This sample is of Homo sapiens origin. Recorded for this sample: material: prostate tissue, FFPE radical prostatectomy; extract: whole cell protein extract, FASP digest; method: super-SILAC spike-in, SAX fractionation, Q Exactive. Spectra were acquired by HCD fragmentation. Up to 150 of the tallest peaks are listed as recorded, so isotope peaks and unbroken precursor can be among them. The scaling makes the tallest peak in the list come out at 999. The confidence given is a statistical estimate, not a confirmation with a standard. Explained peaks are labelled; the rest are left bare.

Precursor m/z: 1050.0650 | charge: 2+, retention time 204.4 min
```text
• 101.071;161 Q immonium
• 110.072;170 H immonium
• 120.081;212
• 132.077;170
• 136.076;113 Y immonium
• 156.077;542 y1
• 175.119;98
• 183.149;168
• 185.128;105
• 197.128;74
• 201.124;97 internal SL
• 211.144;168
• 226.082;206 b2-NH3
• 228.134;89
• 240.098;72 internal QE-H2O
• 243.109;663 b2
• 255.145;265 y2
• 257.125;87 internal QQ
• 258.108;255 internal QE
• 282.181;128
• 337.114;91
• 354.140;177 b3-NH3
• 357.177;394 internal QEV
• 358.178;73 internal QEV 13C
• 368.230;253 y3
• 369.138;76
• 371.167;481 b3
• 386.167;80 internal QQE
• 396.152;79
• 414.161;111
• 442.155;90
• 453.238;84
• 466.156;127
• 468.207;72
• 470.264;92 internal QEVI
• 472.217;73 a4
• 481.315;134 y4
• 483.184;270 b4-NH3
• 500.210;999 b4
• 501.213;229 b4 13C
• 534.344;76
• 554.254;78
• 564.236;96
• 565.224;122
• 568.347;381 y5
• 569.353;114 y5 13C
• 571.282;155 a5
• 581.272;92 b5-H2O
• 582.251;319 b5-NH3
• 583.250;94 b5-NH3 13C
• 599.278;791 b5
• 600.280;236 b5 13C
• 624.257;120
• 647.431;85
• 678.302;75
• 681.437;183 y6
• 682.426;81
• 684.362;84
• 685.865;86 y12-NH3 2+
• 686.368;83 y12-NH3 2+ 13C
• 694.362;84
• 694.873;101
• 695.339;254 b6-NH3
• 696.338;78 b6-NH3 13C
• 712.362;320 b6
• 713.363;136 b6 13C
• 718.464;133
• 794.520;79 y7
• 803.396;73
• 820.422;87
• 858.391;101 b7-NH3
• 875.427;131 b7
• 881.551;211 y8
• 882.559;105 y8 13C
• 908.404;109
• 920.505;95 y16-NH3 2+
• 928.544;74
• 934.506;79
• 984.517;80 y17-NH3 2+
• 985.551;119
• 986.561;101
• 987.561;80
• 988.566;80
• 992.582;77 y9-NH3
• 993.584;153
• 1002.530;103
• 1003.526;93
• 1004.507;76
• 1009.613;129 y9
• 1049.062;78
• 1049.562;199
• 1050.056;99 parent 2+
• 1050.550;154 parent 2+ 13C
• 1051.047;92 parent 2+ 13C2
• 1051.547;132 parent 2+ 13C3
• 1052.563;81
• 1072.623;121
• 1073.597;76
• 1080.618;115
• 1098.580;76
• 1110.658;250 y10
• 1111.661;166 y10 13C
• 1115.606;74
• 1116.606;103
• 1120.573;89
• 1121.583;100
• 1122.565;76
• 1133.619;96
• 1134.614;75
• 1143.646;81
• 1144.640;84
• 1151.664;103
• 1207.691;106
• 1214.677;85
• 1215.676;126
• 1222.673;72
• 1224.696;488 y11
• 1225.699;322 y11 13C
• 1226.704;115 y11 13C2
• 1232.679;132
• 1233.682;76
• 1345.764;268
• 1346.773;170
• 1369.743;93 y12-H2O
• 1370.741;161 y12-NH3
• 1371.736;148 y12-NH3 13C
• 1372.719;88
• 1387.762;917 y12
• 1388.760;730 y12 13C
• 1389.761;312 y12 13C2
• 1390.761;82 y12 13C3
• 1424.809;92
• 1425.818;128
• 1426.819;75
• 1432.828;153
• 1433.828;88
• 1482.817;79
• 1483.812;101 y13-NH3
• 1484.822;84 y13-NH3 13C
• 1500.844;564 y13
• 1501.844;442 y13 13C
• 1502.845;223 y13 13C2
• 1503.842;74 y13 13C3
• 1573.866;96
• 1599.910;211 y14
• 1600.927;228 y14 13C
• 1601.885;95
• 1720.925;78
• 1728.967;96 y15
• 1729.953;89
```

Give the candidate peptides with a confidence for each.
NQQEVIYNTQSLLSLLVH (secure)

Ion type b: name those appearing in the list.
b2, b3, b4, b5, b6 and b7.